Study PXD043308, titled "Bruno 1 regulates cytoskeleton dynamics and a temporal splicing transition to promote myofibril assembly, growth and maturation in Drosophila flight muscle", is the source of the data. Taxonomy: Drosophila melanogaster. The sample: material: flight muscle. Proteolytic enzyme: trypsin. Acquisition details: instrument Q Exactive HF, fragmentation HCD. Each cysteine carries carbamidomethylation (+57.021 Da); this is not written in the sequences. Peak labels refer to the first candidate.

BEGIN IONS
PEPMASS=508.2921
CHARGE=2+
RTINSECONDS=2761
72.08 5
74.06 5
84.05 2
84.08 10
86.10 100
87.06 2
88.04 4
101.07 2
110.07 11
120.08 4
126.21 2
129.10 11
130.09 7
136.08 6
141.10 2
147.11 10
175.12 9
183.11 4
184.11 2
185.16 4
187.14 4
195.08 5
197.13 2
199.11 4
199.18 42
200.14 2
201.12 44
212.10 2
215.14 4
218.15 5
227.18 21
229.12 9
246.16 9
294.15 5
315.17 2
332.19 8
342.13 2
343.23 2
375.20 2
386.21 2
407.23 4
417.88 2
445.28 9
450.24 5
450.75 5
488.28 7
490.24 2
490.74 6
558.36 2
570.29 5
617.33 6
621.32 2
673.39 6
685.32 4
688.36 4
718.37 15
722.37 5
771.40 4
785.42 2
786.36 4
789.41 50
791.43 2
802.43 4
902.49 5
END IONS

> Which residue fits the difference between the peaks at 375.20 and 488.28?
Gap 113.08: leucine or isoleucine (L/I), residue mass 113.08.

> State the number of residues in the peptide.
Residues: 9.

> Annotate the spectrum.
74.06	immonium T
84.05	immonium E-H2O
86.10	immonium L/I
175.12	y1
199.18	a2
227.18	b2
246.16	y2
375.20	y3
488.28	y4
617.33	y5
718.37	y6
771.40	y7-H2O
789.41	y7
902.49	y8

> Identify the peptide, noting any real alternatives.
ILATELEAR [very strong, 99%]

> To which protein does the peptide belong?
Canopy b (CNPYb, Q9VVW7), residues 41 to 49.

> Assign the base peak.
Identity of m/z 86.10: immonium L/I - the immonium ion of leucine or isoleucine.

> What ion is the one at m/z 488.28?
The identity of the m/z 488.28 peak is y4: the last 4 residues (LEAR), charge 1+.